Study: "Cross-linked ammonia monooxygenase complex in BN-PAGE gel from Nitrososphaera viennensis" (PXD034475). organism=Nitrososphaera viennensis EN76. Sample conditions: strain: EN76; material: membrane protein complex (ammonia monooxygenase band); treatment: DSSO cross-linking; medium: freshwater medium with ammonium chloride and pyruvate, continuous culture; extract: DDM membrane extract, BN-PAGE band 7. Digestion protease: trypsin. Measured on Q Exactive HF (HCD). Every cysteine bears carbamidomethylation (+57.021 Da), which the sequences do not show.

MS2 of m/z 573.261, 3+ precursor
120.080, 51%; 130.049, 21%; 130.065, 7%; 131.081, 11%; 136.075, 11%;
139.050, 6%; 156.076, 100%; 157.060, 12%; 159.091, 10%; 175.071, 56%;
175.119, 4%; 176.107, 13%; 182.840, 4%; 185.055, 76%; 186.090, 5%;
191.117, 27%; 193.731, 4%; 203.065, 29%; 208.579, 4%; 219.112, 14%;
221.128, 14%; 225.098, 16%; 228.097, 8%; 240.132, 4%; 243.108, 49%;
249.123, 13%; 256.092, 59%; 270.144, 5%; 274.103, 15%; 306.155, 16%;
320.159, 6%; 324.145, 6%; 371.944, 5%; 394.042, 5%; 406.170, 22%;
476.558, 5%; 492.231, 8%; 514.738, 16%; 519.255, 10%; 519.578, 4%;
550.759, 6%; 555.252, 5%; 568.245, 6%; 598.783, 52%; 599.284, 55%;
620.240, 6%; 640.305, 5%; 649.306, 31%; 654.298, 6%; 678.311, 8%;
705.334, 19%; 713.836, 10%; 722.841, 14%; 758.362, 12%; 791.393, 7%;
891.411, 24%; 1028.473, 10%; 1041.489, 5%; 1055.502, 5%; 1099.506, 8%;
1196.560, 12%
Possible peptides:
  DSAFTPAHWWLYSH [99%]
Mods: none
Molecular formula: C83H104N20O21
Monoisotopic mass: 1716.7685 Da
Intensity explained: 85%
Observed mass: 1716.761 Da
Order not shown by the fragments: D1-S2
Peak annotations:
y1 156.076
y2 243.108
y3 406.170
y4 519.255
y5 705.334
y6 891.411
y7 1028.473
y7++ 514.738
y8 1099.506
y9 1196.560
y9++ 598.783
y10++ 649.306
y11++ 722.841
y12++ 758.362
b2 203.065
b3 274.103
y2-H2O 225.098
y10-H2O++ 640.305
y11-H2O++ 713.836
b2-H2O 185.055
b3-H2O 256.092
a2 175.071
int(AF-CO) 191.117
int(AF) 219.112
int(FT-CO) 221.128
int(FT) 249.123
int(TPA) 270.144
int(PAH) 306.155
int(AFT) 320.159
int(HW) 324.145
int(PAHW) 492.231
int(PAHWW) 678.311
int(PAHWWL) 791.393
imm F 120.080
imm Y 136.075
imm W 159.091
y9++ isotope 599.284